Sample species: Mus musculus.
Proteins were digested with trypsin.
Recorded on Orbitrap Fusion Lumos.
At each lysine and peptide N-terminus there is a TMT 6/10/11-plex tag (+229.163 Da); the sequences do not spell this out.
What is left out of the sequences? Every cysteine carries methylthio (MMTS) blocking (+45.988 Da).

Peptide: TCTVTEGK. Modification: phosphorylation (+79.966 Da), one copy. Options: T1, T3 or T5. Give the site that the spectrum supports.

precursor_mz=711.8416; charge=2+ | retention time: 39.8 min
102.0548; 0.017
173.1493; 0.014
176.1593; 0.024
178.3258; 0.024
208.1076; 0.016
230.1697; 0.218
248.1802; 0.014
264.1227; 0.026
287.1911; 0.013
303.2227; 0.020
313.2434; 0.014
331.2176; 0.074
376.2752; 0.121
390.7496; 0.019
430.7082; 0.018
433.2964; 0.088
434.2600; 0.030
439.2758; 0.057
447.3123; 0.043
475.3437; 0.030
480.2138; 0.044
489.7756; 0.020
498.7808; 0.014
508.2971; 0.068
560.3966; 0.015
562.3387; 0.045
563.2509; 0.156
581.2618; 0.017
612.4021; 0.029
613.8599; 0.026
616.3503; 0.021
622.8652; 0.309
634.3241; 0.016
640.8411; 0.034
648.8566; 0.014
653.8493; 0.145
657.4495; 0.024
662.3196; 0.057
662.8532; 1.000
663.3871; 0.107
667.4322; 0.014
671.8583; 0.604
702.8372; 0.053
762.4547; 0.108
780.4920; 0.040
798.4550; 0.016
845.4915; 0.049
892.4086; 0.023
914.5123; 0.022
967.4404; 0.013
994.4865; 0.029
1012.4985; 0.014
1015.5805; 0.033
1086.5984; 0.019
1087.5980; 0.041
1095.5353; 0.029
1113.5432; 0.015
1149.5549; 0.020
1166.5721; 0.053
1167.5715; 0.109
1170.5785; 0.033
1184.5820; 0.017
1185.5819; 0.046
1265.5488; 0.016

It is T3, and not T1, that fits b1 at 331.2176 and b2 at 480.2138. The site that agrees with y4 at 663.3871 and y5 at 762.4547 is T3 and not T5. The modification lies on T3, hence TCT[+79.9663]VTEGK.

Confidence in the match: 99%
Peak identities: 662.8532 [parent-98^2], 230.1697 [cleaved tag], 563.2509 [b3-98], 376.2752 [y1], 762.4547 [y5], 663.3871 [y4], 433.2964 [y2], 331.2176 [b1], 662.3196 [b4-98], 702.8372 [parent-18^2], 845.4915 [y6-98], 562.3387 [y3], 480.2138 [b2], 994.4865 [y7-98], 892.4086 [b6-98], 303.2227 [a1], 102.0548 [imm E]